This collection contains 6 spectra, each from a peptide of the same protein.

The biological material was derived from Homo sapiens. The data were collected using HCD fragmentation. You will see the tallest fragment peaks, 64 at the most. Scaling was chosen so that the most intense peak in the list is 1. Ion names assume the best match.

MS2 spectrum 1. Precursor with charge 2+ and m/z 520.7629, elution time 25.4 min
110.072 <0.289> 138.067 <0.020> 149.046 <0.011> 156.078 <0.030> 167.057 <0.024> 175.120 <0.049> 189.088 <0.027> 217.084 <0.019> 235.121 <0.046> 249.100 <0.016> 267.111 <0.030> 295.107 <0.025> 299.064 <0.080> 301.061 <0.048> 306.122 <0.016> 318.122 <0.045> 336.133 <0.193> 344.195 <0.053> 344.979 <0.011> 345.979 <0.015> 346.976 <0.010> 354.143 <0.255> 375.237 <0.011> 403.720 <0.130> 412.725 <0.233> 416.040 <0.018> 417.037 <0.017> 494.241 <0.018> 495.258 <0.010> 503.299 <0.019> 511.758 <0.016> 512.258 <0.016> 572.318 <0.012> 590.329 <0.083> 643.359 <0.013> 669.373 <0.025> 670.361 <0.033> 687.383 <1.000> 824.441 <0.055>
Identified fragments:
175.120  y1 +R
375.237  y3 +TV
503.299  y4 +Q
590.329  y5 +S
687.383  y6 +P
344.195  y6++
824.441  y7 +H
412.725  y7++
217.084  b2 +SE
354.143  b3 +H
572.318  y5-H2O
669.373  y6-H2O
670.361  y6-NH3
403.720  y7-H2O++
336.133  b3-H2O
189.088  a2
511.758  precursor-H2O++
235.121  internal HP
249.100  internal EH-H2O
267.111  internal EH
110.072  H immonium
512.258  precursor-H2O++ isotope
Plausible peptides:
  SEHPSQTVR 99%

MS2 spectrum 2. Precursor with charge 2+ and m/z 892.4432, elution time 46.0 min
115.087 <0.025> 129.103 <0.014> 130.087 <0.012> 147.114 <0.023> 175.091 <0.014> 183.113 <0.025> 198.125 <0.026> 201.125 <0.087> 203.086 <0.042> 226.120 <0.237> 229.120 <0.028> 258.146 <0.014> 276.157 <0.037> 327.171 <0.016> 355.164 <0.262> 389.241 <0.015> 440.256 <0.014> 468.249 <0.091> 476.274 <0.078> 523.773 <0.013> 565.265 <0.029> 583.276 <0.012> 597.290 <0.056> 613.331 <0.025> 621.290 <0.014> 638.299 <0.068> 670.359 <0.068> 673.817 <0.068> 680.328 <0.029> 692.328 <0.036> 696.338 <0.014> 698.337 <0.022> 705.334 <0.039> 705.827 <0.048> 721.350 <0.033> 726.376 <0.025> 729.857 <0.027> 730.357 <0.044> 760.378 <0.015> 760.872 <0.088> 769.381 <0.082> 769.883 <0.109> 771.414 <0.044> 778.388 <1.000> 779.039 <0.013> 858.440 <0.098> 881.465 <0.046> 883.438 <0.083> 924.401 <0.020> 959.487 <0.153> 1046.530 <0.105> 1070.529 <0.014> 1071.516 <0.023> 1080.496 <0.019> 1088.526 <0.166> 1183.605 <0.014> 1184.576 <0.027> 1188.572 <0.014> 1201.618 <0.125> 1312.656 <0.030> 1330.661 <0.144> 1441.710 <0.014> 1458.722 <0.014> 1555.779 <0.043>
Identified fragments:
147.114  y1 +K
276.157  y2 +E
389.241  y3 +L
476.274  y4 +S
613.331  y5 +H
670.359  y6 +G
771.414  y7 +T
858.440  y8 +S
959.487  y9 +T
1088.526  y10 +E
1201.618  y11 +L
1330.661  y12 +E
1458.722  y13 +Q
729.857  y13++
1555.779  y14 +P
778.388  y14++
229.120  b2 +EV
583.276  b5 +PQE
698.337  b13++
129.103  y1-H2O
130.087  y1-NH3
258.146  y2-H2O
1070.529  y10-H2O
1071.516  y10-NH3
1183.605  y11-H2O
1184.576  y11-NH3
1312.656  y12-H2O
1441.710  y13-NH3
721.350  y13-NH3++
769.381  y14-H2O++
769.883  y14-NH3++
565.265  b5-H2O
201.125  a2
883.438  precursor-H2O++
198.125  internal PQ-CO
226.120  internal PQ
355.164  internal PQE
468.249  internal PQEL
597.290  internal PQELE
730.357  y13++ isotope
Plausible peptides:
  EVPQELETSTGHSLEK 99%

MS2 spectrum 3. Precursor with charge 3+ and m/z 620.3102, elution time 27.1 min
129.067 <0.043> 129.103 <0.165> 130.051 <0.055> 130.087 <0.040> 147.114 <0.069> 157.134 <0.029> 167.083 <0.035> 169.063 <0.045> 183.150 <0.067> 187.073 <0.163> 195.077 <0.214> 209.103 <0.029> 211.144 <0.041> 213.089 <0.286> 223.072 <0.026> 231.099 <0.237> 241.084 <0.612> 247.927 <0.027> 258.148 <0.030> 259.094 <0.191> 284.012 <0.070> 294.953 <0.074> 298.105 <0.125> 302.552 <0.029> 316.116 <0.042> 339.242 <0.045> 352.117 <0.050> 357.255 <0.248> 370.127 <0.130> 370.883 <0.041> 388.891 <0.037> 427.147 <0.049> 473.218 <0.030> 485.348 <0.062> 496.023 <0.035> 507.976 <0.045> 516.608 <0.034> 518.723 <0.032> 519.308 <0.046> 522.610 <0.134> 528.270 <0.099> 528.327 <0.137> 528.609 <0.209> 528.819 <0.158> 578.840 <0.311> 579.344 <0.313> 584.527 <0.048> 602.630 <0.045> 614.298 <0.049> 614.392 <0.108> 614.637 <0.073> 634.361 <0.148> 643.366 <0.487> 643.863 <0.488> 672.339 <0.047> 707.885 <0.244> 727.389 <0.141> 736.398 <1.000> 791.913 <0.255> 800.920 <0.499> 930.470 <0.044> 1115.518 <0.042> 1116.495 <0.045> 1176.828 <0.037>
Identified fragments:
147.114  y1 +K
357.255  y3 +PI
485.348  y4 +K
614.392  y5 +E
578.840  y10++
643.366  y11++ +E
707.885  y12++ +E
736.398  y13++ +G
800.920  y14++ +E
259.094  b2 +EE
129.103  y1-H2O
130.087  y1-NH3
339.242  y3-H2O
519.308  y9-H2O++
634.361  y11-H2O++
727.389  y13-H2O++
791.913  y14-H2O++
241.084  b2-H2O
370.127  b3-H2O
427.147  b4-H2O
231.099  a2
614.637  precursor-NH3+++
169.063  internal EG-H2O
183.150  internal PI-CO
187.073  internal EG
211.144  internal PI
258.148  internal EK
298.105  internal EEG-H2O
316.116  internal EEG
579.344  y10++ isotope
643.863  y11++ isotope
Plausible peptides:
  EEEGEETGLRDEKPIK 99%

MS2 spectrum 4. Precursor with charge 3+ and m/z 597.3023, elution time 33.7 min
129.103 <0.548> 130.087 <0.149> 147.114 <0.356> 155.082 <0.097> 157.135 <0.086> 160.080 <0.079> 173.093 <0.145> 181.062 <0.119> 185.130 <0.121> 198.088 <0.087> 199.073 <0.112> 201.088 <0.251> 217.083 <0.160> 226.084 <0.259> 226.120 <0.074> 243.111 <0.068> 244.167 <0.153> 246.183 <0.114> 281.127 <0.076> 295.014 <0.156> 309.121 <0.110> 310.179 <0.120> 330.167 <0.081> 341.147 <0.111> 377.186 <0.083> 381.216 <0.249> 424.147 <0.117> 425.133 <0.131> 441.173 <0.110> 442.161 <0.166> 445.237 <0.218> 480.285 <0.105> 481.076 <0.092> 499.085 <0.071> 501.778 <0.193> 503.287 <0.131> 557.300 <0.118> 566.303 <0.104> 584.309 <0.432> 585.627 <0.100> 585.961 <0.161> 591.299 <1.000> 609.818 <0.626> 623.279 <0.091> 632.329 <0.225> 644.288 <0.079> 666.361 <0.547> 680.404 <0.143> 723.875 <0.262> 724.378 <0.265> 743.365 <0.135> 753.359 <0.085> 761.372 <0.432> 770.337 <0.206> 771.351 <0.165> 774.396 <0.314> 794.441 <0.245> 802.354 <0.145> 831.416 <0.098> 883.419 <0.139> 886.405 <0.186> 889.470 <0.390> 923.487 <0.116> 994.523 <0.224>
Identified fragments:
147.114  y1 +K
246.183  y2 +V
503.287  y4 +EQ
632.329  y5 +E
761.372  y6 +E
889.470  y7 +K
445.237  y7++
501.778  y8++ +I
566.303  y9++ +E
609.818  y10++ +S
666.361  y11++ +L
723.875  y12++ +D
774.396  y13++ +T
831.416  y14++ +N
243.111  b2 +QN
129.103  y1-H2O
130.087  y1-NH3
743.365  y6-H2O
557.300  y9-H2O++
226.084  b2-NH3
441.173  b4-H2O
442.161  b4-NH3
770.337  b7-H2O
883.419  b8-H2O
591.299  precursor-H2O+++
199.073  internal TD-H2O
217.083  internal TD
330.167  internal TDL
724.378  y12++ isotope
Plausible peptides:
  QNTDLSEIKEEEQVK 99%

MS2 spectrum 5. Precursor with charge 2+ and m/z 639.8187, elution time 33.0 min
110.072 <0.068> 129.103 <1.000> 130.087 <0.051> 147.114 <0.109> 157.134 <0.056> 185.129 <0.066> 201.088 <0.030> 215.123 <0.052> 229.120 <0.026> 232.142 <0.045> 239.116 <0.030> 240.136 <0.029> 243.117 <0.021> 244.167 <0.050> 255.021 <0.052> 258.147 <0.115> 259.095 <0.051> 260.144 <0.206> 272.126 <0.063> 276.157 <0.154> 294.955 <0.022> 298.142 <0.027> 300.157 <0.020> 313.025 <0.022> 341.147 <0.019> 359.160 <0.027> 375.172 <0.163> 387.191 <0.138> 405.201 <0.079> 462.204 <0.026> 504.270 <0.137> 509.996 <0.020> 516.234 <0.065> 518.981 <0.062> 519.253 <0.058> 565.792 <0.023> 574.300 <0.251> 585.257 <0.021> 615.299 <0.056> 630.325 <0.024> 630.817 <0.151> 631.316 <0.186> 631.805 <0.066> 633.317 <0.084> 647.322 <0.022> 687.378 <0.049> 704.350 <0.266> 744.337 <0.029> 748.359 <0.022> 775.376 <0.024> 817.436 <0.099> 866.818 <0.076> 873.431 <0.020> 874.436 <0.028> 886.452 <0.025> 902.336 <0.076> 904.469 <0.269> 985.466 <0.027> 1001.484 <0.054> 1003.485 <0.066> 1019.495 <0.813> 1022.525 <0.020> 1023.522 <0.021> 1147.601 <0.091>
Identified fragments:
147.114  y1 +K
276.157  y2 +E
405.201  y3 +E
504.270  y4 +V
633.317  y5 +E
704.350  y6 +A
817.436  y7 +L
904.469  y8 +S
1019.495  y9 +D
1147.601  y10 +K
574.300  y10++
260.144  b2 +MK
375.172  b3 +D
462.204  b4 +S
775.376  b7 +LAE
874.436  b8 +V
1003.485  b9 +E
129.103  y1-H2O
130.087  y1-NH3
258.147  y2-H2O
387.191  y3-H2O
615.299  y5-H2O
886.452  y8-H2O
1001.484  y9-H2O
565.792  y10-NH3++
243.117  b2-NH3
985.466  b9-H2O
630.817  precursor-H2O++
157.134  internal LA-CO
185.129  internal LA
201.088  internal AE
229.120  internal EV
259.095  internal EE
300.157  internal AEV
631.316  precursor-H2O++ isotope
Plausible peptides:
  MKDSLAEVEEK 99%

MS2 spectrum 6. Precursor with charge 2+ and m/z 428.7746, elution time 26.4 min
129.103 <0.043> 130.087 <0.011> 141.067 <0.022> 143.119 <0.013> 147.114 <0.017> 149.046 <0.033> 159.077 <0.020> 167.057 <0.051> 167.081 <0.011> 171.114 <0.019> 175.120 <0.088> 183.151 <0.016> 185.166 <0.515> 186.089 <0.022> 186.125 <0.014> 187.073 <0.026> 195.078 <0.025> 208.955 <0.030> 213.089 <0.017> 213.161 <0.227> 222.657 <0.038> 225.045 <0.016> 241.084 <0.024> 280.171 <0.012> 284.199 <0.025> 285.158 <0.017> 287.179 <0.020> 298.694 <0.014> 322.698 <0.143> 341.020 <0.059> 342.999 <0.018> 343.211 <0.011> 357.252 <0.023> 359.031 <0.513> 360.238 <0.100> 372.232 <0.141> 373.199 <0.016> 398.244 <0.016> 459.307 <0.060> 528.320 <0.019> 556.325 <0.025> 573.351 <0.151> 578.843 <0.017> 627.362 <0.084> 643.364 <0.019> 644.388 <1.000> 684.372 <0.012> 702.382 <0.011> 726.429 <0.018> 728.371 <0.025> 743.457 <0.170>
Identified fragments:
175.120  y1 +R
360.238  y3 +GK
459.307  y4 +V
573.351  y5 +N
287.179  y5++
644.388  y6 +A
322.698  y6++
743.457  y7 +V
372.232  y7++
213.161  b2 +IV
284.199  b3 +A
398.244  b4 +N
343.211  y3-NH3
556.325  y5-NH3
627.362  y6-NH3
726.429  y7-NH3
185.166  a2
143.119  internal VA-CO
171.114  internal VA
186.089  internal AN
186.125  internal GK
285.158  internal VAN
Plausible peptides:
  IVANVGKR 99%

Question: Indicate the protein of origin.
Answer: Leucine-rich repeat flightless-interacting protein 1 (LRRFIP1, Q32MZ4).

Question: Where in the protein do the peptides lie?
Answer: MKDSLAEVEEK (160-170), IVANVGKR (308-315), EVPQELETSTGHSLEK (459-474), EEEGEETGLRDEKPIK (500-515), QNTDLSEIKEEEQVK (598-612), SEHPSQTVR (753-761).

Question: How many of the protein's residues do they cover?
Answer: Together they cover 75 out of 808 residues (9%).